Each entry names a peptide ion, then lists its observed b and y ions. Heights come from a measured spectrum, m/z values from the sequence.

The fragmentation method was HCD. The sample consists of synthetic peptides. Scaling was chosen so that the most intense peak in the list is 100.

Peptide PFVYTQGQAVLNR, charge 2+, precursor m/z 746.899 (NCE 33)
175.119 23 y1
245.128 100 b2
289.162 7 y2
344.197 39 b3
402.246 9 y3
443.249 3 y8²⁺
501.314 4 y4
507.260 6 b4
572.352 10 y5
700.410 10 y6
757.432 40 y7
885.490 29 y8
986.538 59 y9
1149.601 68 y10
1248.670 44 y11
1395.738 12 y12

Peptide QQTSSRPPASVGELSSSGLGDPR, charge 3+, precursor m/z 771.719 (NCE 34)
175.119 5 y1
257.124 3 b2
272.172 100 y2
358.172 1 b3
444.220 2 y4
557.304 1 y5
614.326 4 y6
663.326 1 b13²⁺
688.337 1 b6
701.358 4 y7
719.868 1 b14²⁺
763.384 1 b15²⁺
785.390 1 b7
788.390 6 y8
813.410 1 y17²⁺
875.422 12 y9
934.977 1 y19²⁺
935.469 1 b19²⁺
953.480 1 b9
963.979 1 b20²⁺
978.493 2 y20²⁺
988.506 3 y10
1029.016 6 y21²⁺
1040.512 1 b10
1093.046 1 y22²⁺
1117.548 1 y11
1139.580 1 b11
1174.570 3 y12
1196.602 1 b12
1273.638 1 y13
1325.644 2 b13
1438.729 1 b14

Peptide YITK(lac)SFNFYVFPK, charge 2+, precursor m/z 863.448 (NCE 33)
147.113 38 y1
244.166 100 y2
277.155 42 b2
378.202 7 b3
391.234 68 y3
490.302 16 y4
653.366 17 y5
790.395 9 b12²⁺
800.434 7 y6
914.477 12 y7
1061.546 18 y8
1148.578 63 y9
1348.694 12 y10
1449.741 25 y11

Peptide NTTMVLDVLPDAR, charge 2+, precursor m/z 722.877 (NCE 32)
175.119 100 y1
216.098 69 b2
246.156 99 y2
317.146 28 b3
393.211 12 y7²⁺
448.186 15 b4
458.236 48 y4
547.254 21 b5
571.320 21 y5
615.332 2 y11²⁺
660.339 3 b6
670.388 28 y6
775.365 5 b7
785.415 50 y7
898.499 72 y8
997.568 27 y9
1084.571 2 b10
1128.608 26 y10
1199.598 5 b11
1229.656 17 y11

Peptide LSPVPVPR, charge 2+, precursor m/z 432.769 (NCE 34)
175.119 7 y1
201.123 5 b2
234.650 9 y4²⁺
272.172 10 y2
284.184 1 y5²⁺
298.176 1 b3
332.711 1 y6²⁺
371.240 2 y3
468.293 100 y4
494.297 1 b5
567.361 6 y5
664.414 25 y6
751.446 3 y7

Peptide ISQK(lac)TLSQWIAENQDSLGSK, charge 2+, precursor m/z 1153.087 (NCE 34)
147.113 20 y1
201.123 22 b2
234.145 13 y2
291.166 55 y3
329.182 46 b3
404.250 34 y4
491.282 62 y5
529.298 28 b4
606.309 42 y6
630.346 9 b5
734.368 21 y7
848.411 52 y8
977.453 30 y9
1048.491 100 y10
1144.600 9 b9
1161.575 29 y11
1347.654 27 y12
1475.713 10 y13
1562.745 17 y14
1675.829 8 y15
1776.876 11 y16

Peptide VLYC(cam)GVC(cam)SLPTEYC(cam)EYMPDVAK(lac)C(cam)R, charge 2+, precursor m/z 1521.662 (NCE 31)
175.119 76 y1
376.223 30 b3
593.275 100 b5
1149.543 14 b10